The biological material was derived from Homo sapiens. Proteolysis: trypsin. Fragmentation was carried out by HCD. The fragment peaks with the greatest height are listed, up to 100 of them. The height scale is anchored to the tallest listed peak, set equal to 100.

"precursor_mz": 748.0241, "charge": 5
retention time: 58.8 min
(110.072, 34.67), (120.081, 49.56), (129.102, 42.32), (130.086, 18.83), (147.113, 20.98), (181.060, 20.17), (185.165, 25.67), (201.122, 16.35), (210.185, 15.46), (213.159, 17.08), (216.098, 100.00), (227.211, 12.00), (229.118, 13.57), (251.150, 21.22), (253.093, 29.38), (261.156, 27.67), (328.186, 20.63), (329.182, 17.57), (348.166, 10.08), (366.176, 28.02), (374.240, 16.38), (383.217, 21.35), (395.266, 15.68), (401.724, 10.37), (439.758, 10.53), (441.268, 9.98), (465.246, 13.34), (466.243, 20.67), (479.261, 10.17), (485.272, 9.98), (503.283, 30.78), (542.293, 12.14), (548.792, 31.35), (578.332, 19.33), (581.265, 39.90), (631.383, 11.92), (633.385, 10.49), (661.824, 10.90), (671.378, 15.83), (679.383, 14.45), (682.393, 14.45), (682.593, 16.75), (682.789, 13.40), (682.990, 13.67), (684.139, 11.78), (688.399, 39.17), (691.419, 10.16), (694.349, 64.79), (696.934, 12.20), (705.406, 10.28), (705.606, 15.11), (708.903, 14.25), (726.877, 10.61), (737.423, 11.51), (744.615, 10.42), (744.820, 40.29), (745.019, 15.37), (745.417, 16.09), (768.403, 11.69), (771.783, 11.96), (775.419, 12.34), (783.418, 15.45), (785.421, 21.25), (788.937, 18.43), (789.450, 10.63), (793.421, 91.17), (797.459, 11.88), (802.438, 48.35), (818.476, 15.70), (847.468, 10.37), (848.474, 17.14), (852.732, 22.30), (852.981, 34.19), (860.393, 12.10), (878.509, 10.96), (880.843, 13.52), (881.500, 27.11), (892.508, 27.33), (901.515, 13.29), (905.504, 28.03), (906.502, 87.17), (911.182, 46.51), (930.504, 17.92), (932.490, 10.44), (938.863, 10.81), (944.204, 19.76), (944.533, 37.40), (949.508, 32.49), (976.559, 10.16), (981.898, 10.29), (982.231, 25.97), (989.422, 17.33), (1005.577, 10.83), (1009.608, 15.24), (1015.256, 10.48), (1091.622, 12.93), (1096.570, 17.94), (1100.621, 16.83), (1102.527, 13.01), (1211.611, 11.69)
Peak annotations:
* 147.113 = y1
* 261.156 = y2
* 374.240 = y3
* 503.283 = y4
* 631.383 = y5
* 688.399 = y6
* 802.438 = y7
* 401.724 = y7++
* 949.508 = y8
* 1096.570 = y9
* 548.792 = y9++
* 1211.611 = y10
* 726.877 = y12++
* 783.418 = y13++
* 847.468 = y14++
* 911.182 = y24+++
* 944.204 = y25+++
* 981.898 = y26+++
* 682.393 = y30^5
* 216.098 = b2
* 329.182 = b3
* 466.243 = b4
* 581.265 = b5
* 694.349 = b6
* 793.421 = b7
* 906.502 = b8
* 1005.577 = b9
* 788.937 = b15++
* 901.515 = b17++
* 880.843 = b24+++
* 129.102 = y1-H2O
* 130.086 = y1-NH3
* 485.272 = y4-H2O
* 671.378 = y6-NH3
* 785.421 = y7-NH3
* 932.490 = y8-NH3
* 661.824 = y11-NH3++
* 775.419 = b7-H2O
* 892.508 = b17-H2O++
* 878.509 = a8
* 744.615 = precursor-NH3^5
* 185.165 = int. IV-CO
* 201.122 = int. DI-CO
* 213.159 = int. IV
* 229.118 = int. DI
* 251.150 = int. IH
* 253.093 = int. HD
* 328.186 = int. DIV
* 366.176 = int. IHD
* 441.268 = int. DIVL
* 465.246 = int. HDIV
* 479.261 = int. IHDI
* 110.072 = imm(H)
* 120.081 = imm(F)
* 682.593 = y30^5 iso1
* 682.789 = y30^5 iso2
* 682.990 = y30^5 iso3
* 744.820 = precursor-NH3^5 iso1
* 745.019 = precursor-NH3^5 iso2
* 944.533 = y25+++ iso1
* 982.231 = y26+++ iso1
Assignment: SQIHDIVLVGGSTRIPKIQKLLQDFFNGKELNK
Assignment confidence: confident, 99%
Modifications: none
Chemical formula: C169H279N47O48
Monoisotopic mass: 3735.0836 Da
Matched intensity: 72%
From protein: Heat shock cognate 71 kDa protein (HSPA8, P11142)
Protein's organism: Homo sapiens